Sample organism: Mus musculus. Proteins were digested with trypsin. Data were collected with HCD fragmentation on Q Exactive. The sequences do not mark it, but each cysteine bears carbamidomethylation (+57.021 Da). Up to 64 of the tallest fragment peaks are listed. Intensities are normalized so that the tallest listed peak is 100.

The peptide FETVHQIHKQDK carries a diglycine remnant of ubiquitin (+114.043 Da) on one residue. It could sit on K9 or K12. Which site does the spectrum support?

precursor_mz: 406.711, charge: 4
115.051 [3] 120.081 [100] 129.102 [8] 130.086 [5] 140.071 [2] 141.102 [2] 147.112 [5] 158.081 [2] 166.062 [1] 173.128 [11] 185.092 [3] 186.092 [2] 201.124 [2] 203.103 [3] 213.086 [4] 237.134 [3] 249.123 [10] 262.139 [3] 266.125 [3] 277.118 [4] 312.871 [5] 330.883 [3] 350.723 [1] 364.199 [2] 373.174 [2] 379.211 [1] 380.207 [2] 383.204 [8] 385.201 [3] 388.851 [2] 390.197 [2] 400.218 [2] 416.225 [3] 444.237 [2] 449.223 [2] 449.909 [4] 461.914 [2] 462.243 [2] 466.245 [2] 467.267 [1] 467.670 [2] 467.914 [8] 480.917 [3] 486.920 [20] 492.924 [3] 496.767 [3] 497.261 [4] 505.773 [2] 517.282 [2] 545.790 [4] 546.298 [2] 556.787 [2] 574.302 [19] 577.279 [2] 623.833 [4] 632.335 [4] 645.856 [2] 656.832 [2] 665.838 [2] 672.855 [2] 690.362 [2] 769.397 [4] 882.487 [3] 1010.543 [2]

Evidence: y1 at 147.112, y2 at 262.139 and y3 at 390.197. Fits K9. Does not fit K12. The position is K9, as in FETVHQIHK(gg)QDK.

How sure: very high
Assigned peaks: 120.081 Imm-F; 129.102 y1-H2O; 130.086 y1-NH3; 147.112 y1; 173.128 int(TV-CO); 201.124 int(TV); 237.134 int(VH); 249.123 a2; 262.139 y2; 266.125 int(HQ); 277.118 b2; 373.174 y3-NH3; 379.211 int(HQI); 380.207 int(HK(gg)); 383.204 y8+++; 385.201 y5++; 390.197 y3; 416.225 y9+++; 449.909 y10+++; 492.924 y11+++; 496.767 y7-H2O++; 497.261 y7-NH3++; 505.773 y7++; 574.302 y8++; 623.833 y9++; 632.335 y4; 769.397 y5; 882.487 y6; 1010.543 y7